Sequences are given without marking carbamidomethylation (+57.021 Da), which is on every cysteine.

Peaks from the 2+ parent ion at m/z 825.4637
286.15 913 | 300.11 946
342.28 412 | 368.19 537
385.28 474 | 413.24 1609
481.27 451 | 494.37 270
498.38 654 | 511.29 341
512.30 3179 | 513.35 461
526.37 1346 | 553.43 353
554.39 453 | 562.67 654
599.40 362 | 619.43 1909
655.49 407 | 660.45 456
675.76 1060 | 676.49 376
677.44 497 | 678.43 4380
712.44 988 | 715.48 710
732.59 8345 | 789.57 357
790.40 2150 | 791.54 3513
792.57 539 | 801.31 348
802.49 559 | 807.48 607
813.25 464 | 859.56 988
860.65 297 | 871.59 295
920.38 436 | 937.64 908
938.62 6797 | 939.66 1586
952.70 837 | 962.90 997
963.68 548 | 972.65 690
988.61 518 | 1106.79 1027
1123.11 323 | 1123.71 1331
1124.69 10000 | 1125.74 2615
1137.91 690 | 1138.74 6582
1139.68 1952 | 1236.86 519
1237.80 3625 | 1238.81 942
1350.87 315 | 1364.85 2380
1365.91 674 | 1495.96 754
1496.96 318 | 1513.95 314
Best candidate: ADLLLWFLR[+10.0083]PEMK[+8.0142] 99%
Modified residues: a heavy SILAC label on R9 and a heavy SILAC label on K13 | Elemental formula: C66[13C]12H122N12[15N]6O18S | Calculated monoisotopic mass: 1648.9130 Da | Mass error: -0.1 ppm | Share of listed intensity explained: 82% | Backbone bonds with an ion: 11 of 12 | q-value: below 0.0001 | Protein match: Coproheme decarboxylase (chdC, A6QEP0) | Species: Staphylococcus aureus | Stretches of unproven order: P10-E11
Fragment matches:
286.15 913 (y2) | 300.11 946 (b3)
342.28 412 (n/a) | 368.19 537 (n/a)
385.28 474 (a4) | 413.24 1609 (b4)
481.27 451 (n/a) | 494.37 270 (y4-H2O)
498.38 654 (a5) | 511.29 341 (n/a)
512.30 3179 (y4) | 513.35 461 (y4+i)
526.37 1346 (b5) | 553.43 353 (n/a)
554.39 453 (n/a) | 562.67 654 (n/a)
599.40 362 (n/a) | 619.43 1909 (y9^2)
655.49 407 (n/a) | 660.45 456 (y5-H2O)
675.76 1060 (y10^2) | 676.49 376 (n/a)
677.44 497 (n/a) | 678.43 4380 (y5)
712.44 988 (b6) | 715.48 710 (n/a)
732.59 8345 (y11^2) | 789.57 357 (n/a)
790.40 2150 (y12^2) | 791.54 3513 (y6)
792.57 539 (y6+i) | 801.31 348 (n/a)
802.49 559 (n/a) | 807.48 607 (n/a)
813.25 464 (n/a) | 859.56 988 (b7)
860.65 297 (b7+i) | 871.59 295 (n/a)
920.38 436 (n/a) | 937.64 908 (n/a)
938.62 6797 (y7) | 939.66 1586 (y7+i)
952.70 837 (n/a) | 962.90 997 (n/a)
963.68 548 (n/a) | 972.65 690 (b8)
988.61 518 (n/a) | 1106.79 1027 (n/a)
1123.11 323 (n/a) | 1123.71 1331 (n/a)
1124.69 10000 (y8) | 1125.74 2615 (y8+i)
1137.91 690 (n/a) | 1138.74 6582 (b9)
1139.68 1952 (b9+i) | 1236.86 519 (n/a)
1237.80 3625 (y9) | 1238.81 942 (y9+i)
1350.87 315 (y10) | 1364.85 2380 (b11)
1365.91 674 (b11+i) | 1495.96 754 (b12)
1496.96 318 (b12+i) | 1513.95 314 (n/a)

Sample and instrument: The biological material was derived from Staphylococcus aureus subsp. aureus str. Newman. Sample details: strain: Newman; material: cells; medium: chemically defined medium without methionine; treatment: methionine addition after methionine deprivation; dose: 10 mM methionine. Cleaved with trypsin. Low-resolution MS/MS; allow 0.5 m/z on fragment masses.